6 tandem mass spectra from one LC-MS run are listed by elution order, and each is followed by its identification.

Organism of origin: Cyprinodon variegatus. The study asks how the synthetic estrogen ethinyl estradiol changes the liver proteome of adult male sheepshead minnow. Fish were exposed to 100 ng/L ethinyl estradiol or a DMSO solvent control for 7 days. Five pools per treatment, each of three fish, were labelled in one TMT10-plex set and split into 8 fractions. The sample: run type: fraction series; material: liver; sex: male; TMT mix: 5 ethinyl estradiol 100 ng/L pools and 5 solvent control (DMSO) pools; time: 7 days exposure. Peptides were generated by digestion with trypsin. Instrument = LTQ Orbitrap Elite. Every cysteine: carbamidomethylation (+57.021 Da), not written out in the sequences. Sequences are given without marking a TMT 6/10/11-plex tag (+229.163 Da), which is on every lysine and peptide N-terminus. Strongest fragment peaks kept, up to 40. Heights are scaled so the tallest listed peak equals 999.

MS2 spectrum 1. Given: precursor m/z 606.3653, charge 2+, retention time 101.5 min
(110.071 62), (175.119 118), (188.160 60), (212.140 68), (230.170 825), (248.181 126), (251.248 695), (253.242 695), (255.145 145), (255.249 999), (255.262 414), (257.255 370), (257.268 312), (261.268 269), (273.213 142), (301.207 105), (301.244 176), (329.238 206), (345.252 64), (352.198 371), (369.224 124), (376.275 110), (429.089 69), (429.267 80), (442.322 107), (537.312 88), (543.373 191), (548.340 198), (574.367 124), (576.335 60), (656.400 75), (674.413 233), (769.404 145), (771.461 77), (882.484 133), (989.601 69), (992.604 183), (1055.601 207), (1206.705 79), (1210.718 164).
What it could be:
* VITMPAPPR at M+1 (prob. 90%)
Modified residues: only the fixed ones
Bonds covered: 7 of 8
Precursor neutral mass: 1210.716 Da (M+1 peak)
Fragment matches: whole tag = 230.17, y_3-NH3 = 352.20, b_4 = 674.41, b_1 = 329.24, b_3 = 543.37, a_1 = 301.24, parent = 1210.72, y_2-NH3 = 255.15, y_7 = 769.40, y_8 = 882.48, y_3 = 369.22, y_1 = 175.12, b_2 = 442.32, y_5 = 537.31, b_5 = 771.46, b_4-H2O = 656.40

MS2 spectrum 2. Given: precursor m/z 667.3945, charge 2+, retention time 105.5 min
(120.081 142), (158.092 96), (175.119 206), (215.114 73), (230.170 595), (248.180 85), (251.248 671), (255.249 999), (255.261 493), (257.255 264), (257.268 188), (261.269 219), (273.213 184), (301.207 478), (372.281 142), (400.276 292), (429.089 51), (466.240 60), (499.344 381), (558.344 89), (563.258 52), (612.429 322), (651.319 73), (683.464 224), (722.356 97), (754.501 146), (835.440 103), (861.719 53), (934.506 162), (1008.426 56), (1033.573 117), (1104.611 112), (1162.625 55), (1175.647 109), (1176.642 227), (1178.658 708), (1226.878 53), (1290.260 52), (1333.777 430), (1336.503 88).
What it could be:
* AVVLAANSFGR (prob. 99%)
Modified residues: only the fixed ones
Bonds covered: 8 of 10
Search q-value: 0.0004
Protein: NAD(P) transhydrogenase, mitochondrial (A0A3Q2D1J0)
Precursor neutral mass: 1332.774 Da
Fragment matches: whole tag = 230.17, b_1 = 301.21, parent = 1333.78, b_3 = 499.34, b_4 = 612.43, b_2 = 400.28, b_5 = 683.46, y_1 = 175.12, a_1 = 273.21, y_9 = 934.51, b_6 = 754.50, a_2 = 372.28, immonium F = 120.08, y_10 = 1033.57, y_8 = 835.44, y_7 = 722.36, y_1-NH3 = 158.09, y_2-NH3 = 215.11, y_6 = 651.32, y_4 = 466.24, y_5-NH3 = 563.26

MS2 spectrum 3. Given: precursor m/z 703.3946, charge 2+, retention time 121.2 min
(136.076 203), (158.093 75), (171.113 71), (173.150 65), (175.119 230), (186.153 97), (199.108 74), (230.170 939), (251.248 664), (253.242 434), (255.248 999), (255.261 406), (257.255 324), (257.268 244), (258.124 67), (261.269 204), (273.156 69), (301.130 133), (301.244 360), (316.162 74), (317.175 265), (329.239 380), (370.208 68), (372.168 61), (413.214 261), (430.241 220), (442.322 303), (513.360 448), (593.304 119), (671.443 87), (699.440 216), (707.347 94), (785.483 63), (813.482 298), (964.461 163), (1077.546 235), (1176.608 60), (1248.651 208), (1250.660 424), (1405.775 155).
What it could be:
* VLAWNYPTGR (prob. 99%)
Modified residues: only the fixed ones
Bonds covered: 7 of 9
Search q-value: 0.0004
Protein: Amylo-alpha-1, 6-glucosidase, 4-alpha-glucanotransferase a (A0A3Q2DR60)
Precursor neutral mass: 1404.775 Da
Fragment matches: whole tag = 230.17, b_3 = 513.36, b_1 = 329.24, a_1 = 301.24, b_2 = 442.32, b_5 = 813.48, y_4-NH3 = 413.21, y_9 = 1077.55, y_1 = 175.12, y_4 = 430.24, b_4 = 699.44, immonium Y = 136.08, y_8 = 964.46, parent = 1405.78, y_5 = 593.30, y_6 = 707.35, a_4 = 671.44, y_1-NH3 = 158.09, y_3-NH3 = 316.16, a_5 = 785.48, AWN internal = 372.17

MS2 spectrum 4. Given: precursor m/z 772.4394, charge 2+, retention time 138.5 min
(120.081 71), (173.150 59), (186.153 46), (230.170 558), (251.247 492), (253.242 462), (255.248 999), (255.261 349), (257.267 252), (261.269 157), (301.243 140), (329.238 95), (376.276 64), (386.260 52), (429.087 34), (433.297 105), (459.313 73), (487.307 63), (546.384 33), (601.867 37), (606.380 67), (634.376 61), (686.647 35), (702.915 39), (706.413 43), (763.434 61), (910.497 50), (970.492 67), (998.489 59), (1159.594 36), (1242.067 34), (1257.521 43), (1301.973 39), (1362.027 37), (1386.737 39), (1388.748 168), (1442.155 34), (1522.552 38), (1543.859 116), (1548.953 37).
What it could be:
* VGTFFGCIGK (prob. 99%)
Modified residues: only the fixed ones
Bonds covered: 9 of 9
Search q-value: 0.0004
Precursor neutral mass: 1542.864 Da
Fragment matches: whole tag = 230.17, a_1 = 301.24, y_2 = 433.30, b_1 = 329.24, a_3 = 459.31, immonium F = 120.08, a_4 = 606.38, y_1 = 376.28, b_3 = 487.31, y_5 = 763.43, b_4 = 634.38, b_7 = 998.49, b_2 = 386.26, y_6 = 910.50, y_4 = 706.41, y_3 = 546.38

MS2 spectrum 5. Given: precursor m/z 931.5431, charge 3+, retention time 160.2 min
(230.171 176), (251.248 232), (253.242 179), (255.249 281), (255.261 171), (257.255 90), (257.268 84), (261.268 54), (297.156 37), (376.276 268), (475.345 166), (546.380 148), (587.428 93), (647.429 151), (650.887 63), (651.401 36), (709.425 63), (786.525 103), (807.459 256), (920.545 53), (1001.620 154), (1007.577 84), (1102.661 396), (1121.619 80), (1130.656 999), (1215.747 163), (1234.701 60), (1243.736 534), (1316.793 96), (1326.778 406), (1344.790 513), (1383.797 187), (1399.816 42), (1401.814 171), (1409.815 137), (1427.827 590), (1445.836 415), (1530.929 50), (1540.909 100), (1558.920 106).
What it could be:
* KAQGTGELTTLLNSICTAVK (prob. 99%)
Modified residues: only the fixed ones
Bonds covered: 16 of 19
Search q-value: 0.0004
Precursor neutral mass: 2791.607 Da
Fragment matches: b_7 = 1130.66, b_10-H2O = 1427.83, b_8 = 1243.74, b_9 = 1344.79, b_10 = 1445.84, b_9-H2O = 1326.78, a_7 = 1102.66, y_1 = 376.28, y_5 = 807.46, whole tag = 230.17, y_2 = 475.35, a_8 = 1215.75, b_6 = 1001.62, y_4 = 647.43, y_3 = 546.38, b_11 = 1558.92, b_3 = 786.53, b_11-H2O = 1540.91, a_9 = 1316.79, b_1 = 587.43, y_7 = 1007.58, y_8 = 1121.62, y_9 = 1234.70, y_6 = 920.55, a_11 = 1530.93

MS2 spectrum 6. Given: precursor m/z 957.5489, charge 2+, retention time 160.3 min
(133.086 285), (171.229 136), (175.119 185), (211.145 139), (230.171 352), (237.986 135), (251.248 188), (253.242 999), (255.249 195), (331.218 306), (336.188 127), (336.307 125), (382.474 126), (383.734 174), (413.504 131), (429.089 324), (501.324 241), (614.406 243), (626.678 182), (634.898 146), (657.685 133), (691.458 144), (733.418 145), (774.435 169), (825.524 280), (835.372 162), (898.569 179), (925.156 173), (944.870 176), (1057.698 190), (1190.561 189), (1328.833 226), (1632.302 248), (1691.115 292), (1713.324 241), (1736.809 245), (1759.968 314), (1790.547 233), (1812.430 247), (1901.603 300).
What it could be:
* TLGICVSEPLEVIVR (prob. 90%)
Modified residues: only the fixed ones
Bonds covered: 6 of 14
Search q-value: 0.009
Protein: Complement C3-like (A0A3Q2EAS2)
Precursor neutral mass: 1913.083 Da
Fragment matches: whole tag = 230.17, b_1 = 331.22, y_7 = 825.52, b_4 = 614.41, b_3 = 501.32, y_1 = 175.12, b_5 = 774.44